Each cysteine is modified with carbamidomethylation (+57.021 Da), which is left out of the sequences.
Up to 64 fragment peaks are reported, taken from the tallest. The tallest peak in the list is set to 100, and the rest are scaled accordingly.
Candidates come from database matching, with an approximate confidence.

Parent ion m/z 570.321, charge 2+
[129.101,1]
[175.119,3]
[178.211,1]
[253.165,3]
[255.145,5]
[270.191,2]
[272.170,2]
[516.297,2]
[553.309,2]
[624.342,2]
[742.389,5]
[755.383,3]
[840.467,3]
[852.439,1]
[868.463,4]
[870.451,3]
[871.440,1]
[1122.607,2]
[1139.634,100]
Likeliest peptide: IRQPEMIPR, probability 99%
PTMs: none; Molecular formula: C49H86N16O13S; Calculated monoisotopic mass: 1138.6281 Da; Share of listed intensity explained: 95%; Observed mass: 1138.627 Da; Stretches of unproven order: I1-R2, P4-E5
Labelled peaks: 175.119 -> y1, 272.170 -> y2, 516.297 -> y4, 742.389 -> y6, 870.451 -> y7, 270.191 -> b2, 624.342 -> b5, 755.383 -> b6, 868.463 -> b7, 255.145 -> y2-NH3, 852.439 -> y7-H2O, 253.165 -> b2-NH3, 840.467 -> a7, 1139.634 -> precursor

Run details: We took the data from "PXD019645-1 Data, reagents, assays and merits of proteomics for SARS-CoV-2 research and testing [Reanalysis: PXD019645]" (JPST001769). Proteins were cut into peptides with trypsin. Mass spectrometer used: Orbitrap Fusion Lumos.